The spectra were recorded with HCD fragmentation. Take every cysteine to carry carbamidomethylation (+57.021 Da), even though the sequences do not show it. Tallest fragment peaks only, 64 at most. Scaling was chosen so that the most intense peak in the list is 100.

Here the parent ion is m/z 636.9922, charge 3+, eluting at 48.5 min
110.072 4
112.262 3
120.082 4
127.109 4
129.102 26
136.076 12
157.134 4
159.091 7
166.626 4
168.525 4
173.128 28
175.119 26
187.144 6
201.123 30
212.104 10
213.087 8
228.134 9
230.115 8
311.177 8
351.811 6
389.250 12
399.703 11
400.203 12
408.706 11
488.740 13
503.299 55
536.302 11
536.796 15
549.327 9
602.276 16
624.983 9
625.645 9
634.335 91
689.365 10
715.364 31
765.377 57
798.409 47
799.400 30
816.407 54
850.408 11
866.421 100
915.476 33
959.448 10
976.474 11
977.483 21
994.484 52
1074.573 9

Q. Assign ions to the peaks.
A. 175.119 (y(1) +R), 389.250 (y(3) +TL), 503.299 (y(4) +N), 634.335 (y(5) +M), 765.377 (y(6) +M), 866.421 (y(7) +T), 994.484 (y(8) +Q), 602.276 (b(5)), 715.364 (b(6) +I), 816.407 (b(7) +T), 408.706 (b(7)(2+)), 915.476 (b(8) +V), 976.474 (y(8)-18), 488.740 (y(8)-18(2+)), 798.409 (b(7)-18), 399.703 (b(7)-18(2+)), 400.203 (b(7)-17(2+)), 173.128 (internal SI-28), 201.123 (internal SI), 212.104 (internal QT-18), 228.134 (internal VQ), 230.115 (internal QT)

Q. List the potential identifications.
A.
1. KQEESITVQTMMNTLR | 0.99

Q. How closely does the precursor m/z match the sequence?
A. Theoretical m/z 636.9888; mass error +5.4 ppm.

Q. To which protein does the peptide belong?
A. Secernin-1 (SCRN1, Q12765), residues 244 to 259.